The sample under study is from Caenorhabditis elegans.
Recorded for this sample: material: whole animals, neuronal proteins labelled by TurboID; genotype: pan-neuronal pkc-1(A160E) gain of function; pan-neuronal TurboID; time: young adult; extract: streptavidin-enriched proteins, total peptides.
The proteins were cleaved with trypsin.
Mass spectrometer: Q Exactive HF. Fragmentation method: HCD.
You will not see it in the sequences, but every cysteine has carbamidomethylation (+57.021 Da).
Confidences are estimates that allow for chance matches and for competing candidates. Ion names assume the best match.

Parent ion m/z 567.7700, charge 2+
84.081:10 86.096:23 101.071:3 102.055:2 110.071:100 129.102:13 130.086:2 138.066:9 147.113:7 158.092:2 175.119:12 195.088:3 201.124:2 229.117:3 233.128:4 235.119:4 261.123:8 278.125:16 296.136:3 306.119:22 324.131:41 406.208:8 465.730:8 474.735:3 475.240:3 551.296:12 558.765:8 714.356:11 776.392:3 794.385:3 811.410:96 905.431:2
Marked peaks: y1 175.119, y5 551.296, y6 714.356, y7 811.410, y7(2+) 406.208, y8(2+) 474.735, b3 324.131, y1-17 158.092, y7-17 794.385, y8-18(2+) 465.730, b3-18 306.119, a1 102.055, a3 296.136, precursor-18(2+) 558.765, int. GH 195.088, int. PY-28 233.128, int. HP 235.119, int. PY 261.123, imm. H 110.071
Sequence: EGHPYFASAR, near certain
Monoisotopic mass: 1133.5254 Da
Mass error: +0.0 ppm
Intensity explained: 78%
Backbone bonds with an ion: 5 of 9
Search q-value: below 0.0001
Species: Caenorhabditis elegans